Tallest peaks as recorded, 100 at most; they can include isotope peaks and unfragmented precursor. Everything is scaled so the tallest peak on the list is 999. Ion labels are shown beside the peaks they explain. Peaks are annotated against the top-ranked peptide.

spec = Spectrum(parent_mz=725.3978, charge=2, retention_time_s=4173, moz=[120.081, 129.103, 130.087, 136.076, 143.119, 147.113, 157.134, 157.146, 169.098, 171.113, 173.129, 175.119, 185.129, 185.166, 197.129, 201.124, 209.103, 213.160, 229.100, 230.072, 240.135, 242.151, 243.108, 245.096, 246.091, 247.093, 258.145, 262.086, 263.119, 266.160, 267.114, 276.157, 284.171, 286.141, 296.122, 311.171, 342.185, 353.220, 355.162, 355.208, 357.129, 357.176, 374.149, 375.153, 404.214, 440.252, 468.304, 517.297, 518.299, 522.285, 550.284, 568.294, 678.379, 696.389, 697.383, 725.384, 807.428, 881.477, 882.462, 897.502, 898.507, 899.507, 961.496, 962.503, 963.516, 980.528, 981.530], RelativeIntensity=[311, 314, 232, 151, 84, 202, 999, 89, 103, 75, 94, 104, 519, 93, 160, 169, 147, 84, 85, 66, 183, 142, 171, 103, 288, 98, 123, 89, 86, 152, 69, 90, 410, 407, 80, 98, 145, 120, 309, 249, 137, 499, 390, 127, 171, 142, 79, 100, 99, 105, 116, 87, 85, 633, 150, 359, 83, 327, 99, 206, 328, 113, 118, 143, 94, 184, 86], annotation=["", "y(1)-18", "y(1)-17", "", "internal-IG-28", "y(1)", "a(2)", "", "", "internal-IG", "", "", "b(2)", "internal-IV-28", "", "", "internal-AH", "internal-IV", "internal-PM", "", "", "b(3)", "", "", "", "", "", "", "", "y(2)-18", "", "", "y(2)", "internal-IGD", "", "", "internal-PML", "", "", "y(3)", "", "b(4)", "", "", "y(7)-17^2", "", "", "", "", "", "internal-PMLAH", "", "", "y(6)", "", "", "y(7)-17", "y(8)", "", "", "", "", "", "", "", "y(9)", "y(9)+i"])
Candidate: AIGDIVGQPMLAHK
Probability correct: 99%
Could also be: none
PTMs: none
Monoisotopic mass: 1448.7810 Da
Error: +0.1 ppm
Share of listed intensity explained: 51%
Bond coverage: 9 of 13
Taxon: Proteus mirabilis
Order not shown by the fragments: A1-I2, G7-Q8, P9-L11

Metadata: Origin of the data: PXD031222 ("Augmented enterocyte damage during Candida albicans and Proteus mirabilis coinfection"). Species listed for the study: Candida albicans and Proteus mirabilis HI4320. Recorded for this sample: strain: HI4320; medium: KBM cell culture medium; treatment: none (unconditioned medium); time: 5 h. The peptides result from digestion with trypsin. The measurements were made on Q Exactive HF.